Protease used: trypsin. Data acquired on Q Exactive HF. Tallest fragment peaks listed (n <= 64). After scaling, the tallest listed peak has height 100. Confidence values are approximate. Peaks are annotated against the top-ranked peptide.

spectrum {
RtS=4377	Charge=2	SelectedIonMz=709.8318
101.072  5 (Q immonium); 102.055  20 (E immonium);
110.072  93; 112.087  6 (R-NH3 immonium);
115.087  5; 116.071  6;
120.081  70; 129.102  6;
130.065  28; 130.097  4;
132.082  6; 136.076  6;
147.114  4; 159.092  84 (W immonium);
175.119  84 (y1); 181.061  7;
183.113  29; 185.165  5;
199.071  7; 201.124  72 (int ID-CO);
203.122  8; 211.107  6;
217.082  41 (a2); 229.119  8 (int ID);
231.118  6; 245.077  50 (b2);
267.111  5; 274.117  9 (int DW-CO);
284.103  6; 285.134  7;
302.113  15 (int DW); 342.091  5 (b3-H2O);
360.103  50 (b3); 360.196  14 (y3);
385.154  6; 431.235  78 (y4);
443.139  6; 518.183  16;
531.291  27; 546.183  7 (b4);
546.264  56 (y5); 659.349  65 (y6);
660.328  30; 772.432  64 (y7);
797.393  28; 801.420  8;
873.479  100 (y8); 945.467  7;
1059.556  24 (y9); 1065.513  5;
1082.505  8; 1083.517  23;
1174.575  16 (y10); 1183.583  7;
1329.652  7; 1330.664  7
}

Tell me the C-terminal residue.
Arginine [R].

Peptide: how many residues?
12 amino acid residues.

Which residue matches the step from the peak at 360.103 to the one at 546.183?
Taking the difference yields 186.080, in agreement with tryptophan (W), residue mass 186.079.

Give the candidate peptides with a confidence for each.
DEDWTLIDAGQR
How sure: high, 99%